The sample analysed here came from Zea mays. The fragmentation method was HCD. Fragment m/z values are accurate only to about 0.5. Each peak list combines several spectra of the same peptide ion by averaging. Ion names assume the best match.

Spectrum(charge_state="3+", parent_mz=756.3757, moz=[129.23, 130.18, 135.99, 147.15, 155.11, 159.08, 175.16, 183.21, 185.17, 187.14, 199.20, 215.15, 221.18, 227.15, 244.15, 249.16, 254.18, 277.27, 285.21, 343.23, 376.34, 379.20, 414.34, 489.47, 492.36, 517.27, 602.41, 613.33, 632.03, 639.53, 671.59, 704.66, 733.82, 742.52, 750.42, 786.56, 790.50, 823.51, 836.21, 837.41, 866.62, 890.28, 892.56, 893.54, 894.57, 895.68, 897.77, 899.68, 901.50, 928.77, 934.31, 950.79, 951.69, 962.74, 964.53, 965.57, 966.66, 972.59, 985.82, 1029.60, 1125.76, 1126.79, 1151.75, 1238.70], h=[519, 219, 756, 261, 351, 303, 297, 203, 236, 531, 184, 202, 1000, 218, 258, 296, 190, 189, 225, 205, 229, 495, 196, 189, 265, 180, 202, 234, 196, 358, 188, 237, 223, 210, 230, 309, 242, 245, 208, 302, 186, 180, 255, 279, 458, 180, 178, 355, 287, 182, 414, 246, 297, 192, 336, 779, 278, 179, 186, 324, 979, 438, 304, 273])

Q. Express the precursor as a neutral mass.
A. The expression (m/z − 1.00728) × 3 evaluates to 2266.105 Da.

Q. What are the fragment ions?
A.
175.16,y1 +R
379.20,y3 +GF
492.36,y4 +I
901.50,y7 +M[Oxidation]DF
972.59,y8 +A
1029.60,y9 +G
962.74,y18 2+
613.33,b5
823.51,b7 +PL
894.57,b8 +A
965.57,b9 +A
1238.70,b12 +SGE
964.53,b19-H2O 2+
639.53,y5 or b13-H2O 2+
750.42,parent-H2O 3+
895.68,b8 isotope
966.66,b9 isotope

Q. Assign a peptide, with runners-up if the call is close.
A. IDDRLPLAASGEGAM[Oxidation]DFIGFR
Probability: 99%
Alternative assignments: none